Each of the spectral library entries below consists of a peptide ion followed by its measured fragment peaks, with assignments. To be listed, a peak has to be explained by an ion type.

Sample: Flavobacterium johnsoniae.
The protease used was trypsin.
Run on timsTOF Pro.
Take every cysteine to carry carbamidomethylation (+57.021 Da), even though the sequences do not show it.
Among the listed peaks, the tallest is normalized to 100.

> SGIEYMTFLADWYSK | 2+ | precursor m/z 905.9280
387.186 : 22% b4,
397.204 : 28% y3,
522.254 : 19% a5,
550.249 : 67% b5,
583.287 : 40% y4,
681.286 : 36% b6,
698.315 : 52% y5,
703.824 : 11% y11-18^2,
712.830 : 9% y11^2,
713.338 : 11% y11^2 iso1,
769.351 : 66% y6,
782.347 : 19% b7,
882.433 : 71% y7,
897.420 : 17% precursor-17^2,
911.401 : 25% b8-18,
929.402 : 9% b8,
1130.544 : 100% y9,
1261.601 : 27% y10,
1414.619 : 38% b12,
1424.663 : 32% y11,
1810.837 : 33% precursor
Assignment confidence: fairly confident, 90%